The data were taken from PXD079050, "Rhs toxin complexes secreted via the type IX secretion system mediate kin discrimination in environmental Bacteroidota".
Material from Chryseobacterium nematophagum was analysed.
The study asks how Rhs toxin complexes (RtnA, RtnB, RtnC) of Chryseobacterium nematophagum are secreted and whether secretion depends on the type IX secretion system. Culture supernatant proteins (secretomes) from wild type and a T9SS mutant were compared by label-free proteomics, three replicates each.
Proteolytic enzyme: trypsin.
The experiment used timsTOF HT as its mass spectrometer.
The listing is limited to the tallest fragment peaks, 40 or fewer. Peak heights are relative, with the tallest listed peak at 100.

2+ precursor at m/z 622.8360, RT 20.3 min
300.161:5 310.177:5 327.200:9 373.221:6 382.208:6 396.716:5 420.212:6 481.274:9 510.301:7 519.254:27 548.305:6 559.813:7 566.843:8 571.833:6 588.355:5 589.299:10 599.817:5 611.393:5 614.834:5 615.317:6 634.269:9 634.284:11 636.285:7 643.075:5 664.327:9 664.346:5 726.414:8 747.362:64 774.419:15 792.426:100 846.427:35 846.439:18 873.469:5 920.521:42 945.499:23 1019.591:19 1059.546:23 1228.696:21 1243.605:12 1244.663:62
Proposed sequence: GKNVVLDGSAER
Chance of being right: 0.99
Modified residues: none; Share of listed intensity explained: 43%; Measured neutral mass: 1243.657 Da; Residues the ladder does not order: G1-K2, G8-R12
Ions assigned: 519.254 = y5; 634.284 = y6; 747.362 = y7; 846.427 = y8; 945.499 = y9; 1059.546 = y10; 300.161 = b3; 611.393 = b6; 726.414 = b7; 382.208 = b4-NH3; 481.274 = b5-NH3; 1244.663 = prec